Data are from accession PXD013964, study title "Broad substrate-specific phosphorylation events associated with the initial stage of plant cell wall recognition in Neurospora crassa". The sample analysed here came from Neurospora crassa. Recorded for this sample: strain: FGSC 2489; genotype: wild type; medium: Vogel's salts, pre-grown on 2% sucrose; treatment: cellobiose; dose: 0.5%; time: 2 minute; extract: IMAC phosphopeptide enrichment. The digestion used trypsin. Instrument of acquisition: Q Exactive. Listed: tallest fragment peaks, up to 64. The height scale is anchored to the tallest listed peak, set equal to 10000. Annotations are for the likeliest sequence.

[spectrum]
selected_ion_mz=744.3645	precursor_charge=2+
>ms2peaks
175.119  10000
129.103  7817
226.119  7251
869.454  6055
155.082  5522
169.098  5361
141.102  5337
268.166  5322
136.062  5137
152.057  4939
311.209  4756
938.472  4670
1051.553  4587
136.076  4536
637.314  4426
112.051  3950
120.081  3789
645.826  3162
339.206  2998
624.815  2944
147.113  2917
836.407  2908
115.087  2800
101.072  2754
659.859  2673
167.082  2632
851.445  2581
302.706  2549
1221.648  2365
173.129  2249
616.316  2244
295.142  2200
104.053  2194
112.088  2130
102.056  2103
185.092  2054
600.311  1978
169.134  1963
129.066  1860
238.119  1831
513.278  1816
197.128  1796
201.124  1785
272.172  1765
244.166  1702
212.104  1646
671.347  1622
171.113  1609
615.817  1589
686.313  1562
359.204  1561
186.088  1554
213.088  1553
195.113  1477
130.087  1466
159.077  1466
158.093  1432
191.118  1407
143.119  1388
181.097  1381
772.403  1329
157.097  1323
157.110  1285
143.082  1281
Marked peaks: Imm-R-NH3 = 112.088 | a2 = 141.102 | y1-H2O = 157.110 | y1-NH3 = 158.093 | b2 = 169.098 | y1 = 175.119 | b3 = 226.119 | internal PGL = 268.166 | a4 = 311.209 | b4 = 339.206 | y3 = 359.204 | y5 = 513.278 | y6 = 600.311 | y14-H3PO4++ = 659.859 | y7 = 671.347 | y8 = 772.403 | y9-H2O = 851.445 | y9 = 869.454 | y10-H3PO4 = 938.472 | y11-H3PO4 = 1051.553 | y13-H3PO4 = 1221.648
Top hit: APGLLS[Phospho]PTASGPPSR
Confidence: 0.99
Elemental formula: C61H103N18O23P
Precursor error: -2.5 ppm
Intensity explained: 41%
Cleavages seen: 10 of 14
Source protein: Intracellular protein transporter (NCU06774, Q1K8Z5)
Protein positions: 716-730
Neutral mass: 1486.714 Da